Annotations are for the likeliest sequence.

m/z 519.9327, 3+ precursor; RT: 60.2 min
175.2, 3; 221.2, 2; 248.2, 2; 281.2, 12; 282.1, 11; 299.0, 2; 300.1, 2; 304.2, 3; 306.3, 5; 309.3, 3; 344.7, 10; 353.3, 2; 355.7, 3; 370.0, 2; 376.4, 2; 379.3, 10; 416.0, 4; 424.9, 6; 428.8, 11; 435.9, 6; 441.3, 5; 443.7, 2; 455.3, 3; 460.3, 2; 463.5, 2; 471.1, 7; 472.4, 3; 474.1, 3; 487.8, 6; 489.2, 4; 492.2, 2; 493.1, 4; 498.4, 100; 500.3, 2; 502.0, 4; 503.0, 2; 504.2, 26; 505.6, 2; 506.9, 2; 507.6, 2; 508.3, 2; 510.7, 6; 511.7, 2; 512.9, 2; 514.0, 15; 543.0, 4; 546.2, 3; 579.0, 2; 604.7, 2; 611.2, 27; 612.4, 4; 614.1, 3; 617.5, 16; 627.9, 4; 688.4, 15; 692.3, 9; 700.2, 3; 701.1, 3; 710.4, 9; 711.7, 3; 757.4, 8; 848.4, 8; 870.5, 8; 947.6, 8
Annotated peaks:
y1: 175.2
y2: 304.2
b5++: 344.7
y6++: 355.7
y7++: 435.9
y3: 441.3
y4: 498.4
precursor-H2O+++: 514.0
b3: 546.2
y5: 611.2
y5 M+1: 612.4
b4: 617.5
b5: 688.4
b11++: 692.3
y6: 710.4
b6: 848.4
y7: 870.5
b7: 947.6
ID: [TMT6plex]-GVC[Carbamidomethyl]AAC[Carbamidomethyl]VLGHER
Match confidence: 0.99
PTMs: a TMT 6/10/11-plex tag on the N-terminus, carbamidomethylation on C3 and carbamidomethylation on C6
Molecular formula: C61[13C]4H109N20[15N]O19S2
Calculated mass: 1556.7755 Da
Mass error: +0.5 ppm
Bond coverage: 9 of 11
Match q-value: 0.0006
Protein: Adenosine kinase (PAPYR_5694, A0ABQ8UGW6)
Position in protein: 121-132
Cleavage: one end was not made by the enzyme
Order not fixed by the main ion series: G1-C3

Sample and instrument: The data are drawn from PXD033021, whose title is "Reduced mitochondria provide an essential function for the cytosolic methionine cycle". Sample species: Paratrimastix pyriformis. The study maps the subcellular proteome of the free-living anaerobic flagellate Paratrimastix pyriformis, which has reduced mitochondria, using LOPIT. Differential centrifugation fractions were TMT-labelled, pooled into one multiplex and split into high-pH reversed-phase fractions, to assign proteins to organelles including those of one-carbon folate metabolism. Conditions of this sample: material: cells; tmt channels: differential centrifugation subcellular fractions (LOPIT). Protein cleavage by trypsin. Precursors were fragmented using CID; instrument: Orbitrap Fusion. Low-resolution MS/MS; allow 0.5 m/z on fragment masses.